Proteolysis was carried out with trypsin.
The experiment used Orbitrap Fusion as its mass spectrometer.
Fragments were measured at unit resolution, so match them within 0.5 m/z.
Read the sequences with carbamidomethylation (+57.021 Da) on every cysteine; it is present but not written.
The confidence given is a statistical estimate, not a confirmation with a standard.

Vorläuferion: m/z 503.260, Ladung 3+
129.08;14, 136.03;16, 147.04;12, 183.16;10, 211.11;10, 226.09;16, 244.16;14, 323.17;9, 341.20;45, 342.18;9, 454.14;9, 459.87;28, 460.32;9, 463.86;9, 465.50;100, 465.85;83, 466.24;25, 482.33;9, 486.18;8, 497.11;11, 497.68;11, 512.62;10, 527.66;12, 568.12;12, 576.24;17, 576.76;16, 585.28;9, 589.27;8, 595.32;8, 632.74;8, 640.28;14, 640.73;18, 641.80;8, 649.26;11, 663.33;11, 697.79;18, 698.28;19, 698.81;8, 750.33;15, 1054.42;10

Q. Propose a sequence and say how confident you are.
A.
- LPQQQYSGHQPPK (0.99)

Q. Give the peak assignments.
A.
129.08	y1-H2O
136.03	imm. Y
147.04	y1
183.16	a2
211.11	b2
226.09	y2-H2O
244.16	y2
323.17	y3-H2O
341.20	y3
465.50	y12+++
576.24	y10-H2O++ or b10-NH3++
585.28	y10++
589.27	y5-NH3
595.32	b5
632.74	b11++
640.28	y11-H2O++
649.26	y11++
663.33	y6
698.28	y12++
750.33	y7

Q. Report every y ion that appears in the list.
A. y1, y2, y3, y6, y7, y10, y11 and y12.

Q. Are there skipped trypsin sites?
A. There are none.

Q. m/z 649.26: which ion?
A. The ion y11++ accounts for m/z 649.26: the last 11 residues (QQQYSGHQPPK), charge 2+.

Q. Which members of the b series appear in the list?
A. b2, b5 and b11.